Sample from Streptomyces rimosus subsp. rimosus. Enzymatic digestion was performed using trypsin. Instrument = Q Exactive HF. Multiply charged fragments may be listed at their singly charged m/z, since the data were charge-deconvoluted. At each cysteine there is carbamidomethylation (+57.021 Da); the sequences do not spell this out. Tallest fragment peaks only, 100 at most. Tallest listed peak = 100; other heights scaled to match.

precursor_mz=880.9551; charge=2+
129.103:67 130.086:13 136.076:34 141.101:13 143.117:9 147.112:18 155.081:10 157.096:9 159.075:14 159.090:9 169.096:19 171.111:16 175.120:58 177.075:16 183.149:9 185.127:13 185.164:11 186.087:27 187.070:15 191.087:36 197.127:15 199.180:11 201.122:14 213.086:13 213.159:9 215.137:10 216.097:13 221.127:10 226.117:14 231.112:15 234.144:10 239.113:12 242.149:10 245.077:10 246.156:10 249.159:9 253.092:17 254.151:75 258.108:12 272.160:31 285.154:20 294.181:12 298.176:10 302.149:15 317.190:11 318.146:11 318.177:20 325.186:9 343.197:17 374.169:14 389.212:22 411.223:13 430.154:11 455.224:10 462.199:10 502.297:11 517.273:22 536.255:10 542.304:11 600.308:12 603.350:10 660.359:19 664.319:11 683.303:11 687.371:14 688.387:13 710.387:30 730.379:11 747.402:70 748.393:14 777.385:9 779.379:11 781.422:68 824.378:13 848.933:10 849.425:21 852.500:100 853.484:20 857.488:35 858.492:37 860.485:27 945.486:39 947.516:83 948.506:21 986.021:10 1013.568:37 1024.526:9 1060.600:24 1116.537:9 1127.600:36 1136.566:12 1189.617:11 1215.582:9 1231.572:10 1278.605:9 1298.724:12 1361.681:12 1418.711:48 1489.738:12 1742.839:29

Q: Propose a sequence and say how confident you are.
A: GTLAGGDEISISGTLAGNK (0.99)

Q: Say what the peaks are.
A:
- 947.516: y(10)+
- 254.151: b(3)-H2O+
- 747.402: y(8)+
- 129.103: y(1)-H2O+
- 1418.711: y(15)+
- 272.160: b(3)+
- 186.087: internal AGG
- 860.485: y(9)+
- 1060.600: y(11)+
- 389.212: y(4)+
- 318.177: y(3)+
- 660.359: y(7)+
- 147.112: y(1)+
- 343.197: b(4)+
- 159.075: b(2)+
- 130.086: y(1)-NH3+
- 1361.681: y(14)+
- 1489.738: y(16)+
- 730.379: y(8)-NH3+
- 502.297: y(5)+
- 683.303: b(8)-H2O+
- 242.149: internal LAG
- 603.350: y(6)+
- 325.186: b(4)-H2O+

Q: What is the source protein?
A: D-3-phosphoglycerate dehydrogenase (serA1, A0ABY3YXS1), residues 417 to 435.